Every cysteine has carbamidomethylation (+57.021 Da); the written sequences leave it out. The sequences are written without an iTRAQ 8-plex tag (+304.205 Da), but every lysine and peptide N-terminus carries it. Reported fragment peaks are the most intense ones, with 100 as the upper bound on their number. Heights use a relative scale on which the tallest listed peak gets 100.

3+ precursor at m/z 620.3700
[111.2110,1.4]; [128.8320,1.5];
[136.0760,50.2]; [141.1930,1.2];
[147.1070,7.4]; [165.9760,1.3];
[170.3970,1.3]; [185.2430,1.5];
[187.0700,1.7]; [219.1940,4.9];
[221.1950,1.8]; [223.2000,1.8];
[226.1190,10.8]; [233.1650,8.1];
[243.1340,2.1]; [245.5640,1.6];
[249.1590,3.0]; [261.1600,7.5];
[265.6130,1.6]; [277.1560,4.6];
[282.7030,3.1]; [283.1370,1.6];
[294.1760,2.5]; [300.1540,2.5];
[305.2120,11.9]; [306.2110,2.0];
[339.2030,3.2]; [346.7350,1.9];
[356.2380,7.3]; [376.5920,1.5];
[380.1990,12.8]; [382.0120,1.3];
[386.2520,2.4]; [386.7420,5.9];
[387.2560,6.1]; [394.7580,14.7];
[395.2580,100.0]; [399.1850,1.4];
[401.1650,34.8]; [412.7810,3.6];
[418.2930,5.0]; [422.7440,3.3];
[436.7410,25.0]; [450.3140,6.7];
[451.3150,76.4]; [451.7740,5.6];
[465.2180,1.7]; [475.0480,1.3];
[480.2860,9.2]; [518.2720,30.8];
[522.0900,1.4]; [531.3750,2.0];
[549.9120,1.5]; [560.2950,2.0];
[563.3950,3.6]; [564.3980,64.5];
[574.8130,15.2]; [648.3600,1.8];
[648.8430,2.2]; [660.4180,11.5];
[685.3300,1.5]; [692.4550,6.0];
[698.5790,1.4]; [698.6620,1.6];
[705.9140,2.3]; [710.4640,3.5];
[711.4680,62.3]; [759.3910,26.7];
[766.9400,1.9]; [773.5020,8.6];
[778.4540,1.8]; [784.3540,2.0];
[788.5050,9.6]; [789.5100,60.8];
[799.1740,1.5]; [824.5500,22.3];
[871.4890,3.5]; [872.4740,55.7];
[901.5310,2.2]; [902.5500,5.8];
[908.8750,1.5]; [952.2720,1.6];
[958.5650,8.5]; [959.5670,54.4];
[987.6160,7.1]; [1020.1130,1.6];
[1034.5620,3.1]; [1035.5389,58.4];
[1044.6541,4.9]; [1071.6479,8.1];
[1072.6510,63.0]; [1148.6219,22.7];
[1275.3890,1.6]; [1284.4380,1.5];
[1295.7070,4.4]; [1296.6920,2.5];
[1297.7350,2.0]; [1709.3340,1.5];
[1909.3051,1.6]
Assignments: Y immonium = 136.0760, int. GPA = 226.1190, int. IF-CO = 233.1650, int. LY-CO = 249.1590, int. IF = 261.1600, int. LY = 277.1560, y2 2+ = 282.7030, int. GPAG = 283.1370, whole tag = 305.2120, y3 2+ = 356.2380, y4 2+ = 412.7810, y1 = 451.3150, y2 = 564.3980, y3 = 711.4680, b6 = 759.3910, y4 = 824.5500, b7 = 872.4740, y5 = 987.6160, b8 = 1035.5389, b9 = 1148.6219
Proposed peptides:
* GGPAGDLYIFLK (firm)
Molecular formula: C74[13C]14H139N19[15N]2O22
Theoretical neutral mass: 1858.0814 Da
Cleavages seen: 6 of 11
From protein: Molecular chaperone DnaJ (PTTT1_LOCUS7424, A0A8J9S3G5)
Observed mass: 1858.088 Da
Residues whose order the peaks leave open: G1-D6

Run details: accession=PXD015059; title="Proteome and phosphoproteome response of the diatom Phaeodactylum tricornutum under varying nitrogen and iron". The sample comes from Phaeodactylum tricornutum. Conditions of this sample: material: cells. Protein digestion was performed with trypsin. MS instrument: LTQ Orbitrap Velos.